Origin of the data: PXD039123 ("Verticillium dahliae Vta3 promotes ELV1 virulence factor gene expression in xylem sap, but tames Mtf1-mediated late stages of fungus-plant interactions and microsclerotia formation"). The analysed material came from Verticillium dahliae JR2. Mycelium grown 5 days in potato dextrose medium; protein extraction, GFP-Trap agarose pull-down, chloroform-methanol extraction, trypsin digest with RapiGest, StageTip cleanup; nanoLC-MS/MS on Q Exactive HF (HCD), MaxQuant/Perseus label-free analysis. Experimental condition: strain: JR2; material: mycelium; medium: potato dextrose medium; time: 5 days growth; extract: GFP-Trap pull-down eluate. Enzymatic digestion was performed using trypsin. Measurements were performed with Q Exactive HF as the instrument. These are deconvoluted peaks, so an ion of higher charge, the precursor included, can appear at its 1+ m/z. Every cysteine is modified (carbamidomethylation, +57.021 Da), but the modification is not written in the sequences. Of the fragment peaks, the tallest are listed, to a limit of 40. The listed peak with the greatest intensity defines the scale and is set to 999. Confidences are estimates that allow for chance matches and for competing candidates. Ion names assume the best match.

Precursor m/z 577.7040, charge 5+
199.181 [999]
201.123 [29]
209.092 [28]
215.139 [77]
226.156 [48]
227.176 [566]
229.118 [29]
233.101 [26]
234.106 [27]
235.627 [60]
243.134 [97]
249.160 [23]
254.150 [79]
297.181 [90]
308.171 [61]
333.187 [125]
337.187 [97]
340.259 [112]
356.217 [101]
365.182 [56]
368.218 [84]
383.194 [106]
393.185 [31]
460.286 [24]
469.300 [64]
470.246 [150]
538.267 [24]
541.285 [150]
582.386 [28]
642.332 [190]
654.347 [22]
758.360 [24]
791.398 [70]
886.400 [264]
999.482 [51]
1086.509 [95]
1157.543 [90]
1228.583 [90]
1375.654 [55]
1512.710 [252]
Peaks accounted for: 333.187 y3+ +GTR, 470.246 y4+ +H, 235.627 y4++, 541.285 y5+ +A, 642.332 y6+ +T, 886.400 y8+ +ED, 999.482 y9+ +I, 1086.509 y10+ +S, 1157.543 y11+ +A, 1228.583 y12+ +A, 1375.654 y13+ +F, 1512.710 y14+ +H, 227.176 b2+ +LI, 340.259 b3+ +L, 582.386 b5+ +LE, 199.181 a2+, 201.123 int. SI, 215.139 int. LE-CO, 229.118 int. VE, 243.134 int. LE, 254.150 int. PGV, 308.171 int. AVH, 356.217 int. LLE, 383.194 int. EPGV, 469.300 int. ILLE
Sequences that fit:
1) LILLEPGVETAVHHFAASIEDTAHGTR	99%
Formula: C128H202N36O40
Monoisotopic mass: 2883.4879 Da
Matched intensity: 85%
Bond coverage: 14 of 26
Precursor neutral mass: 2883.484 Da